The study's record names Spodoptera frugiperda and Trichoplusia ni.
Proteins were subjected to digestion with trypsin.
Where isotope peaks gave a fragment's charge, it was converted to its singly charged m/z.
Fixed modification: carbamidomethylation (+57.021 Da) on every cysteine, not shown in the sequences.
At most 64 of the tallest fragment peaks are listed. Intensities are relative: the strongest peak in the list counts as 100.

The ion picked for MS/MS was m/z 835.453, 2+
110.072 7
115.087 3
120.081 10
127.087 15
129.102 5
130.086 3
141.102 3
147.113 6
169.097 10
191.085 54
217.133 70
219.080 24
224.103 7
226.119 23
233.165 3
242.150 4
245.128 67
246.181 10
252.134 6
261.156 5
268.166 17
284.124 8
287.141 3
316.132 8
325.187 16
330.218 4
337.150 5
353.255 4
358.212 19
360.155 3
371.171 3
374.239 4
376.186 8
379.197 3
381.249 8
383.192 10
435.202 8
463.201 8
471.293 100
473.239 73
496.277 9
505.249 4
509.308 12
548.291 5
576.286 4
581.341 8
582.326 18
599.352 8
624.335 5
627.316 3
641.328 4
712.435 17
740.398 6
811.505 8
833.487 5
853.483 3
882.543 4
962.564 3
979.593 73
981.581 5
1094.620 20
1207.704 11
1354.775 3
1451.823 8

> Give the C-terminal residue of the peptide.
Residue: lysine (K).

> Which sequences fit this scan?
M(ox)APFLDPAVIQPQVK
P(correct): 99%
Other candidates: none in contention

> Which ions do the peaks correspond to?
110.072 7 ?
115.087 3 ?
120.081 10 Imm-F
127.087 15 ?
129.102 5 y1-H2O
130.086 3 y1-NH3
141.102 3 int(AP-CO)
147.113 6 y1
169.097 10 int(AP)
191.085 54 a2
217.133 70 int(PF-CO)
219.080 24 b2
224.103 7 ?
226.119 23 int(QP)
233.165 3 ?
242.150 4 int(IQ)
245.128 67 int(PF)
246.181 10 y2
252.134 6 b3-CH4SO
261.156 5 ?
268.166 17 int(PAV)
284.124 8 int(DPA)
287.141 3 ?
316.132 8 b3
325.187 16 int(PQV)
330.218 4 ?
337.150 5 ?
353.255 4 ?
358.212 19 int(PFL)
360.155 3 ?
371.171 3 ?
374.239 4 y3
376.186 8 int(FLD)
379.197 3 ?
381.249 8 int(PAVI)
383.192 10 int(DPAV)
435.202 8 ?
463.201 8 b4
471.293 100 y4
473.239 73 int(PFLD)
496.277 9 ?
505.249 4 ?
509.308 12 int(PAVIQ)
548.291 5 a5
576.286 4 b5
581.341 8 ?
582.326 18 y5-NH3
599.352 8 y5
624.335 5 ?
627.316 3 b6-CH4SO
641.328 4 int(PFLDPA)
712.435 17 y6
740.398 6 ?
811.505 8 y7
833.487 5 ?
853.483 3 ?
882.543 4 y8
962.564 3 y9-NH3
979.593 73 y9
981.581 5 ?
1094.620 20 y10
1207.704 11 y11
1354.775 3 y12
1451.823 8 y13

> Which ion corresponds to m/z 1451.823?
The ion y13 gives the peak at m/z 1451.823; it corresponds to the last 13 residues (PFLDPAVIQPQVK), charge 1+.